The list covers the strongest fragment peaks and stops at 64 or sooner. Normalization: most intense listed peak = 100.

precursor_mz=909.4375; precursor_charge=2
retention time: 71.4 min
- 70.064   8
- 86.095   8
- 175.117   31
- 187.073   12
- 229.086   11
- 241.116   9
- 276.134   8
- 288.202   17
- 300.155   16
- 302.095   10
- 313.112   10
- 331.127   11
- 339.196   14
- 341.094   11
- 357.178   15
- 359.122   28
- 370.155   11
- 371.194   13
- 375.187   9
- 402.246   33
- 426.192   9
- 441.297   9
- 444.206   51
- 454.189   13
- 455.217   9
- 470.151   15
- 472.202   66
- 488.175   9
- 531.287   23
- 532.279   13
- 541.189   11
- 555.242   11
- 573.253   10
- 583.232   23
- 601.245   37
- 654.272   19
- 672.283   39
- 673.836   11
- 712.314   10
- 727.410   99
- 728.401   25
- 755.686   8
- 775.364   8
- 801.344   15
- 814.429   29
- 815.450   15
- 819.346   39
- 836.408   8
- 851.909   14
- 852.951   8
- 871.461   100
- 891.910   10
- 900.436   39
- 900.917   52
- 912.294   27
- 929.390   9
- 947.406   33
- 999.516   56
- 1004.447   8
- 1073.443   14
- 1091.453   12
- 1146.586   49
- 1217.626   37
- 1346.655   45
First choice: N[Deamidated]GEGIEAFQGSPVENLR 0.99
Modified residues: deamidation on N1
Elemental formula: C77H120N22O29
Share of listed intensity explained: 79%
Backbone bonds with an ion: 14 of 16
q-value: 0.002
Organism: Haloferax mediterranei
Order taken from the database: G2-E3, P12-V13
Explained peaks:
- 70.064   8 imm P
- 86.095   8 imm L/I
- 175.117   31 y1
- 187.073   12 unknown
- 229.086   11 unknown
- 241.116   9 unknown
- 276.134   8 internal FQ
- 288.202   17 y2
- 300.155   16 internal EGI
- 302.095   10 b3
- 313.112   10 unknown
- 331.127   11 unknown
- 339.196   14 unknown
- 341.094   11 unknown
- 357.178   15 internal ENL
- 359.122   28 b4
- 370.155   11 unknown
- 371.194   13 internal GIEA
- 375.187   9 unknown
- 402.246   33 y3
- 426.192   9 unknown
- 441.297   9 unknown
- 444.206   51 a5
- 454.189   13 b5-H2O
- 455.217   9 unknown
- 470.151   15 unknown
- 472.202   66 b5
- 488.175   9 unknown
- 531.287   23 y4
- 532.279   13 unknown
- 541.189   11 unknown
- 555.242   11 unknown
- 573.253   10 a6
- 583.232   23 b6-H2O
- 601.245   37 b6
- 654.272   19 b7-H2O
- 672.283   39 b7
- 673.836   11 y12(2+)
- 712.314   10 unknown
- 727.410   99 y6
- 728.401   25 unknown
- 755.686   8 unknown
- 775.364   8 unknown
- 801.344   15 b8-H2O
- 814.429   29 y7
- 815.450   15 unknown
- 819.346   39 b8
- 836.408   8 unknown
- 851.909   14 y16(2+)
- 852.951   8 unknown
- 871.461   100 y8
- 891.910   10 unknown
- 900.436   39 parent-H2O(2+)
- 900.917   52 parent-NH3(2+)
- 912.294   27 unknown
- 929.390   9 b9-H2O
- 947.406   33 b9
- 999.516   56 y9
- 1004.447   8 b10
- 1073.443   14 b11-H2O
- 1091.453   12 b11
- 1146.586   49 y10
- 1217.626   37 y11
- 1346.655   45 y12

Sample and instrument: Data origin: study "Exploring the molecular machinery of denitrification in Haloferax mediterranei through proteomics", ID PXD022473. The biological material was derived from Haloferax mediterranei ATCC 33500. Peptides were produced with trypsin as the protease. Fragment ions were generated by CID.